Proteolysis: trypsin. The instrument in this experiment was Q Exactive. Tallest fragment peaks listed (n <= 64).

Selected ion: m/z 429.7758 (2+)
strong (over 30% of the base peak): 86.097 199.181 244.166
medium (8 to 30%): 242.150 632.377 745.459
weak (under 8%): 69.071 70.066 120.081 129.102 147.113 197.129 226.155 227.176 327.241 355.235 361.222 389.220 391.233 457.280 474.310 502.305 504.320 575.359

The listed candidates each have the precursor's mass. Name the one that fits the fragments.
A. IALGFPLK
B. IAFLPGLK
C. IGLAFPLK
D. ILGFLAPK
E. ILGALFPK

ILGALFPK, option E. b and y ions that find a matching peak: 5 for A, 2 for B, 6 for C, 6 for D and 9 for E.

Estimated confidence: 0.99
Explained peaks: 147.11 = y1; 244.17 = y2; 391.23 = y3; 504.32 = y4; 575.36 = y5; 632.38 = y6; 745.46 = y7; 227.18 = b2; 355.24 = b4; 129.10 = y1-H2O; 226.16 = y2-H2O; 199.18 = a2; 327.24 = a4; 242.15 = internal LGA; 389.22 = internal GALF; 70.07 = P immonium; 86.10 = L/I immonium; 120.08 = F immonium